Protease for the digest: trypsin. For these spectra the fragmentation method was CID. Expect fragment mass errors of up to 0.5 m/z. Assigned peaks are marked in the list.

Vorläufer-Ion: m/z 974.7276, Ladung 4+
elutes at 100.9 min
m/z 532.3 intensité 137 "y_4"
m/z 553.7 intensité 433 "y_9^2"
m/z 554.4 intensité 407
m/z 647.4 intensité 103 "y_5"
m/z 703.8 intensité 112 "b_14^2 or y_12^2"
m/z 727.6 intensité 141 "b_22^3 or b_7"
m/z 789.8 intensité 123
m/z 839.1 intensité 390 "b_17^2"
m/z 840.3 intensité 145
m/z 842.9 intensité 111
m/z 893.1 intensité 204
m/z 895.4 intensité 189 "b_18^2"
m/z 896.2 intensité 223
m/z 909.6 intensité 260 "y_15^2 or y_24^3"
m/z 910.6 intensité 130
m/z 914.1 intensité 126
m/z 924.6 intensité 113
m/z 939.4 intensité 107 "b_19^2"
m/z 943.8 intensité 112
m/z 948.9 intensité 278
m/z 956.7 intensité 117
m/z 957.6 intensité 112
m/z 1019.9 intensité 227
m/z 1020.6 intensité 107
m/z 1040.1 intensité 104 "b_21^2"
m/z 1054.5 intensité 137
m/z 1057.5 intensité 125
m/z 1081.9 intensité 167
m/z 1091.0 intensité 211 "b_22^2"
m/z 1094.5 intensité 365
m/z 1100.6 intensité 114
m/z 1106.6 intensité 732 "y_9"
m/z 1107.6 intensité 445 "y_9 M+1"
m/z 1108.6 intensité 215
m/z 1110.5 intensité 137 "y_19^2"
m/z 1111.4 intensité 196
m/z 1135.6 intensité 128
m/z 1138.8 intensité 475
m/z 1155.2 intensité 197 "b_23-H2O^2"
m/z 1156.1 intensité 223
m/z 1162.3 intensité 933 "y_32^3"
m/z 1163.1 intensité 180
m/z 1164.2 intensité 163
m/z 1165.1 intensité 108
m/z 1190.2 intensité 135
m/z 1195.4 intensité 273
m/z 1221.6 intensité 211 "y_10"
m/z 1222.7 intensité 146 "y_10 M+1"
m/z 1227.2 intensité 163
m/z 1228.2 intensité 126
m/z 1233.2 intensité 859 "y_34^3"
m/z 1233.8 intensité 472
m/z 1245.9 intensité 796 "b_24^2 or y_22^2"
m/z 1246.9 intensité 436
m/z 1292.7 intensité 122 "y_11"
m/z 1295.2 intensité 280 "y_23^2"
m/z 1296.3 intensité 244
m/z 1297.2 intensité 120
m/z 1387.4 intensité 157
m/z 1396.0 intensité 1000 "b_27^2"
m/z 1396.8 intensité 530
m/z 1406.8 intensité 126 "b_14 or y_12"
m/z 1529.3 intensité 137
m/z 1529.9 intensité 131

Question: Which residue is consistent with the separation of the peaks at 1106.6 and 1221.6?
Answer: A gap of 115.0 fits aspartate (D), residue mass 115.0.

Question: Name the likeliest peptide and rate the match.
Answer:
1) AKNVADQIGATTHVGNVLSSDTFYNADPTFNDAWKK - 99%